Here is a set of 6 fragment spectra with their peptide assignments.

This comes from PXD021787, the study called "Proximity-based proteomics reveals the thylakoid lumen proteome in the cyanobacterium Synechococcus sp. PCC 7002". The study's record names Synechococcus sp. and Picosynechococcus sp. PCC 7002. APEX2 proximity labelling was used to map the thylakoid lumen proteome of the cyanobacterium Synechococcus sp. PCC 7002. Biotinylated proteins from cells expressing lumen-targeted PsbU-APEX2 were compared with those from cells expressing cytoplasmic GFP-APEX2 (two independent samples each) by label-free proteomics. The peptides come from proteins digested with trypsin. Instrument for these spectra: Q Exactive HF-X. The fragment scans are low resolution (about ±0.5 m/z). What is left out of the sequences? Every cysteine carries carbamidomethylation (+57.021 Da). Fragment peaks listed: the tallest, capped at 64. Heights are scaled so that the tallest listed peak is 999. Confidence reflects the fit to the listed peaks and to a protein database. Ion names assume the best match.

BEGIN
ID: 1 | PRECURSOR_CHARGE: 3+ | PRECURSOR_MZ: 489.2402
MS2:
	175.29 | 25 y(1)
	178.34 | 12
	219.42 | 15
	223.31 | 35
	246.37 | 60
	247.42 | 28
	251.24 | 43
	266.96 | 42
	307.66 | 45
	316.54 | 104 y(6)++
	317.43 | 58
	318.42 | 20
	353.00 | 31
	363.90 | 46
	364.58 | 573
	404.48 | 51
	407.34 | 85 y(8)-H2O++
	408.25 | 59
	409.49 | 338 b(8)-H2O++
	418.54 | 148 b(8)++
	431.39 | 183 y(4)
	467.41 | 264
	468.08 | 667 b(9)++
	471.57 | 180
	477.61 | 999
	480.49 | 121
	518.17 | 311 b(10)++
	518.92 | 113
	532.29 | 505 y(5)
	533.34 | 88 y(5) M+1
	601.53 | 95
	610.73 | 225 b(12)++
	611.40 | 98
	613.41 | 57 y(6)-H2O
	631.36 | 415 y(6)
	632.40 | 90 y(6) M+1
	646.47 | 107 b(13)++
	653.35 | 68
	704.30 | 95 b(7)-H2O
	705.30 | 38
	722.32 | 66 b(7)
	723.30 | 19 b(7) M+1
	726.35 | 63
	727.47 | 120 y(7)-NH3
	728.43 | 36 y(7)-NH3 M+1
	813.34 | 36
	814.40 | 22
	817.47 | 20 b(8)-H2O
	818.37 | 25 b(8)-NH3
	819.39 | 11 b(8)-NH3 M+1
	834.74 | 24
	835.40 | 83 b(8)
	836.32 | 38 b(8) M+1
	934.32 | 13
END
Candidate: M(ox)TNNASSIVTNAAR
Confidence in the match: confident

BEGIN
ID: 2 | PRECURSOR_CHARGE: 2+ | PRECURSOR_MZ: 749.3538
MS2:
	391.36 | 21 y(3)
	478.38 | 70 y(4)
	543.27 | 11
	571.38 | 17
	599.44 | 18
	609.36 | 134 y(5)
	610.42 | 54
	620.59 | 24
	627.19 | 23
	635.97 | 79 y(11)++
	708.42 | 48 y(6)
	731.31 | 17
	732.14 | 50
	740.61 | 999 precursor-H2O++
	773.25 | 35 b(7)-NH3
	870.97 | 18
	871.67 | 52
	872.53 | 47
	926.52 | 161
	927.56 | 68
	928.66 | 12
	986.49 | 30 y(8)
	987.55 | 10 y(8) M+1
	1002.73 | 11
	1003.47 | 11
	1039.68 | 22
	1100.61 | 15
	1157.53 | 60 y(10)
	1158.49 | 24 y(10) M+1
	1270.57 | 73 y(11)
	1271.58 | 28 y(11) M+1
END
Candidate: QVLGNDYVMSSER
Confidence in the match: confident

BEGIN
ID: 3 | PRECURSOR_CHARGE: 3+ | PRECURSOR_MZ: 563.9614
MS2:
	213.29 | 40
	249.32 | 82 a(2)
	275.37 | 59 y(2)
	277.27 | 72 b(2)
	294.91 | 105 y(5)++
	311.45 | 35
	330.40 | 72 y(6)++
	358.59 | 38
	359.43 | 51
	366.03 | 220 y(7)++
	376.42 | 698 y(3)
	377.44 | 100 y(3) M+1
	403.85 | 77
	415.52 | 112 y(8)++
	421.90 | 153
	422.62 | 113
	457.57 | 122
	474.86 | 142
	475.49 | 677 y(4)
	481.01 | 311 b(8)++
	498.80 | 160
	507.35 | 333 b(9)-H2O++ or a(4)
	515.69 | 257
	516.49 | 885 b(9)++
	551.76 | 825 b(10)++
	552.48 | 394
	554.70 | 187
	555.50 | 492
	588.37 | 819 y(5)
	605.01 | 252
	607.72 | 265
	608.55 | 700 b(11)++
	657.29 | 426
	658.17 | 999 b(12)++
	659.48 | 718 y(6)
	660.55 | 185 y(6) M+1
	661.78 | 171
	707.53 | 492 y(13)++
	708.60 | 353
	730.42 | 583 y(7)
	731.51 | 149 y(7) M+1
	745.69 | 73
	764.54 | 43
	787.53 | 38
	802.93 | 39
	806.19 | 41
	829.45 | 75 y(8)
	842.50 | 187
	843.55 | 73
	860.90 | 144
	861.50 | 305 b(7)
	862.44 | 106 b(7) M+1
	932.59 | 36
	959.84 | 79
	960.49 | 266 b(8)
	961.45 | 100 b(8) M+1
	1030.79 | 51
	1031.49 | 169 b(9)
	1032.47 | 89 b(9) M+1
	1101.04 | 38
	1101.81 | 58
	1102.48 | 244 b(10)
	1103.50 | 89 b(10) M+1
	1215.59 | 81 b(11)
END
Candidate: YLEENPDVAAIVTQK
Confidence in the match: confident

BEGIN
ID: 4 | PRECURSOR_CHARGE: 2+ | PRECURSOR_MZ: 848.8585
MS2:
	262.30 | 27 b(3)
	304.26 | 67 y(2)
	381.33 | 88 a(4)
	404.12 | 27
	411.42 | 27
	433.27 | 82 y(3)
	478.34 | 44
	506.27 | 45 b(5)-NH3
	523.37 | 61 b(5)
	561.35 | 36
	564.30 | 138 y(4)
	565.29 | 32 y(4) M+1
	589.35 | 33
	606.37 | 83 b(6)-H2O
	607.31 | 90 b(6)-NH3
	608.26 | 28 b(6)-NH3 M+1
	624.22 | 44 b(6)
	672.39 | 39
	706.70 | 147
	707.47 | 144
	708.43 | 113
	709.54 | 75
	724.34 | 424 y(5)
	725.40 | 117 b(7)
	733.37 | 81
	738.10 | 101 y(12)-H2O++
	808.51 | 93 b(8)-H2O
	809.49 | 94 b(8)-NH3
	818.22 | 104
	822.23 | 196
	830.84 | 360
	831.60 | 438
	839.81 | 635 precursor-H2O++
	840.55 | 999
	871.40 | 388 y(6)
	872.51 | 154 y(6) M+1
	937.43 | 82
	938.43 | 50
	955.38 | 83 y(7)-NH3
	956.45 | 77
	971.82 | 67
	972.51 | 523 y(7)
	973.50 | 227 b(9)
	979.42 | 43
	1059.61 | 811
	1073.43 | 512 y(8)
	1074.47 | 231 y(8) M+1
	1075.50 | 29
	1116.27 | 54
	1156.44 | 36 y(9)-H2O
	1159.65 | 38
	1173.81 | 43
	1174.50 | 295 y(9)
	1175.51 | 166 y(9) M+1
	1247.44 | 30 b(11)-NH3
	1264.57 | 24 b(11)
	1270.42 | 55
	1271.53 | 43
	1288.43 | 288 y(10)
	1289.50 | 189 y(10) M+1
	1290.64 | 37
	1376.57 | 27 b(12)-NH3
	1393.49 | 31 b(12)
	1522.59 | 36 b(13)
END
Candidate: FGGFNTTTFCMEER
Confidence in the match: confident

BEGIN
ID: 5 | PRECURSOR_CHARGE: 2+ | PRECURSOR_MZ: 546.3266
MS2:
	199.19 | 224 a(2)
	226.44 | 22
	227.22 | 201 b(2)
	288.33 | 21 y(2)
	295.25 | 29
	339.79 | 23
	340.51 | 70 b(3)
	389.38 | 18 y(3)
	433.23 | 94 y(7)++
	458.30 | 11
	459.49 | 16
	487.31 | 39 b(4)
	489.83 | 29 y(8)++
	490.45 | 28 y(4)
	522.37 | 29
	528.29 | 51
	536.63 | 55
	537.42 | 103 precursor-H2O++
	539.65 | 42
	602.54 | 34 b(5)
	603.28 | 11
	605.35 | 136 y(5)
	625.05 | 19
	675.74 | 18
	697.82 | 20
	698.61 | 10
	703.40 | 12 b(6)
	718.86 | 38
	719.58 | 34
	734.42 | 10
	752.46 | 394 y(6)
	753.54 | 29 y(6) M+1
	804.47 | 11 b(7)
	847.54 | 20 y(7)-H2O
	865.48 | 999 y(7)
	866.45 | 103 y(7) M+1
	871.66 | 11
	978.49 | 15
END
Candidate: IIIFDTTLR
Confidence in the match: confident

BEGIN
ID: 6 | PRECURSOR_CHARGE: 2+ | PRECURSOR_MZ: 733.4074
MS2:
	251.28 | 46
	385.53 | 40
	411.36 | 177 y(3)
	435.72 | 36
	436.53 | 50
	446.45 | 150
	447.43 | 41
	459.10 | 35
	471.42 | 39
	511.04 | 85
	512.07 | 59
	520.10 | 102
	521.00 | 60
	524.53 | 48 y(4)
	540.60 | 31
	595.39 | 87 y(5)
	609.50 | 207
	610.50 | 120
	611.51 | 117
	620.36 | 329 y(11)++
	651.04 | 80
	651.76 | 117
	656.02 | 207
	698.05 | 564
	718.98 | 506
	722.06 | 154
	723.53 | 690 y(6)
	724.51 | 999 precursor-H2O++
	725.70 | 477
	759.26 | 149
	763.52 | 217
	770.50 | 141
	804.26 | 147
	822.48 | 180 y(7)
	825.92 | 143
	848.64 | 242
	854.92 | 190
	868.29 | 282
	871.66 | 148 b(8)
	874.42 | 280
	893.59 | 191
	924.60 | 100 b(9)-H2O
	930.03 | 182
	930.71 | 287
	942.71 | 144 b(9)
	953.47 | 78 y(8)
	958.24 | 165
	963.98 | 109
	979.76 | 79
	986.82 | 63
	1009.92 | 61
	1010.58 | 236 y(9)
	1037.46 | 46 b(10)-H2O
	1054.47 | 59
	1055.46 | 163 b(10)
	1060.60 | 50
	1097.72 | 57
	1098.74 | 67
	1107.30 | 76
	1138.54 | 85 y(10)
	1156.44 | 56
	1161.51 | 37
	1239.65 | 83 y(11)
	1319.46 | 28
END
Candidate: LLTQGMVQALTYK
Confidence in the match: confident